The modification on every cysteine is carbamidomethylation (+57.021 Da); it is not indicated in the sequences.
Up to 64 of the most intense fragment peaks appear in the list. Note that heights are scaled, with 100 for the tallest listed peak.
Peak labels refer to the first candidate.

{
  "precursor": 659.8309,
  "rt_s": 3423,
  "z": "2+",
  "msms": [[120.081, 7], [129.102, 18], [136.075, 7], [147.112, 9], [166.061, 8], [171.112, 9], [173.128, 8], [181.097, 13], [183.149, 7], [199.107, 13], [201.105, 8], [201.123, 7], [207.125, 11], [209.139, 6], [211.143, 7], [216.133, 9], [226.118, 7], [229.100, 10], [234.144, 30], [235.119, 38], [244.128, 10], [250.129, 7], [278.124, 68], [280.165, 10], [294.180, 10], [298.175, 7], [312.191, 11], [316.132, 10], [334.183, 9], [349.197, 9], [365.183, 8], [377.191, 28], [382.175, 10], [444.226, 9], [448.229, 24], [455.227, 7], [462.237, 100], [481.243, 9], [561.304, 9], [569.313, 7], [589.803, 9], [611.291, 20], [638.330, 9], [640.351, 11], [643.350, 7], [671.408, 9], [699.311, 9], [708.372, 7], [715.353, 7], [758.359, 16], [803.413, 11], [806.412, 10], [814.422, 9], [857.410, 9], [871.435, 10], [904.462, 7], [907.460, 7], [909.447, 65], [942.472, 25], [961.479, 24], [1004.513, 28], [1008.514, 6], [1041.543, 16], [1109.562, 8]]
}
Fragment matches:
| m/z | ion |
|---|---|
| 147.112 | y1 |
| 234.144 | y2 |
| 365.183 | y3 |
| 462.237 | y4 |
| 561.304 | y5 |
| 708.372 | y6 |
| 871.435 | y7 |
| 942.472 | y8 |
| 1041.543 | y9 |
| 589.803 | y10++ |
| 278.124 | b2 |
| 377.191 | b3 |
| 448.229 | b4 |
| 611.291 | b5 |
| 758.359 | b6 |
| 129.102 | y1-H2O |
| 216.133 | y2-H2O |
| 444.226 | y4-H2O |
| 250.129 | a2 |
| 349.197 | a3 |
| 171.112 | VA internal |
| 201.105 | PM-CO internal |
| 229.100 | PM internal |
| 316.132 | PMS internal |
| 382.175 | AYF internal |
| 481.243 | VAYF internal |
| 120.081 | immonium F |
| 136.075 | immonium Y |
Possible sequences:
* (+43.01)-PHVAYFVPMSK [99%]
Calculated monoisotopic mass: 1317.6540 Da; Mass error: -5.1 ppm; Intensity explained: 54%; Bond coverage: 10 of 10; Taxon: Homo sapiens; Observed mass: 1317.647 Da

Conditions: Derived from Homo sapiens. Conditions of this sample: run type: fraction series; strain: HEK293; material: cells; dose: 1 mg peptide; fraction: 06. For digestion, trypsin was used. The technique used to fragment the peptides was HCD.